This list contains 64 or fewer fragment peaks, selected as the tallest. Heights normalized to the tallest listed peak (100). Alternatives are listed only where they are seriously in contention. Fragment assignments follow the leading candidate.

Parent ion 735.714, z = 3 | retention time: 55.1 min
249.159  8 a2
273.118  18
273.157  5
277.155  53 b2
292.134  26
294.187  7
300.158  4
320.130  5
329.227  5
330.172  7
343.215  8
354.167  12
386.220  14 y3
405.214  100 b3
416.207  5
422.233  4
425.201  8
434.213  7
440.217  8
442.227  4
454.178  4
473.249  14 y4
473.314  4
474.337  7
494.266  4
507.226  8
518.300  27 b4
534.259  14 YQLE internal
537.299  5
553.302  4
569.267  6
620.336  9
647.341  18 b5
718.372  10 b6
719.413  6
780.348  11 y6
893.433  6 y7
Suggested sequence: LYQLEAGSIIHSLC[+57.0215]FSPNR (0.99)
Elemental formula: C98H153N27O29S
Monoisotopic mass: 2204.1048 Da
Matched intensity: 59%
Cleavages seen: 9 of 18
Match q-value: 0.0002
Organism: Hordeum vulgare
Order taken from the database: L1-Y2, G7-S12, C14-F15, P17-R19

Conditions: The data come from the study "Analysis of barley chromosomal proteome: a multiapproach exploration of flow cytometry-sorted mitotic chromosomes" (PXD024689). The material is from Hordeum vulgare. The sample was digested using trypsin. Mass spectrometer used: maXis.